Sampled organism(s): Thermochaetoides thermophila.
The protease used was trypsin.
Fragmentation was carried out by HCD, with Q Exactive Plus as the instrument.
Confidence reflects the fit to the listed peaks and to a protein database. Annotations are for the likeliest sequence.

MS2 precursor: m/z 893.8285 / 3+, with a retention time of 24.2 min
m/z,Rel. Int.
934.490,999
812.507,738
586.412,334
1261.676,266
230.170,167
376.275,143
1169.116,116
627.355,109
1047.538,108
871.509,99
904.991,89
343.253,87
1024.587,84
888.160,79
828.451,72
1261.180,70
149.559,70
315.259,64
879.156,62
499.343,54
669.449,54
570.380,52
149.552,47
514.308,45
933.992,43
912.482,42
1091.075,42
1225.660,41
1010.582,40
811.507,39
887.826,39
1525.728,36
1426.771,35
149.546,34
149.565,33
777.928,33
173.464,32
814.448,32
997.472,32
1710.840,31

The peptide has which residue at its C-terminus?
K, lysine.

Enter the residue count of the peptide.
Number of residues: 21.

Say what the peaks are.
230.170 [whole tag], 315.259 [a1+], 343.253 [b1+], 376.275 [y1+], 499.343 [b3+], 514.308 [b8++], 570.380 [b4+], 586.412 [y3+], 627.355 [b10++], 669.449 [b5+], 777.928 [b13++], 812.507 [y5+], 828.451 [b14++], 871.509 [b7+], 887.826 [parent-H2O+++], 888.160 [parent-NH3+++], 904.991 [y14++], 934.490 [b16++], 1010.582 [b8-NH3+], 1024.587 [y7+], 1047.538 [b18++], 1091.075 [y18++], 1169.116 [y20++], 1426.771 [y11+]

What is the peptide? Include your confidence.
(+229.16)-IGVAVSDRPEGPFTPDPEPIK(+229.16)
How sure: firm, 99%

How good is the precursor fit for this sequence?
Referenced to the computed m/z of 893.8301, the error is -1.8 ppm.

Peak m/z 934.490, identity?
It is b16++ at m/z 934.490: the first 16 residues (IGVAVSDRPEGPFTPD), charge 2+.

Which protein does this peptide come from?
Xylosidase-like protein (CTHT_0011440, G0S0W1, Chaetomium thermophilum), residues 108 to 128.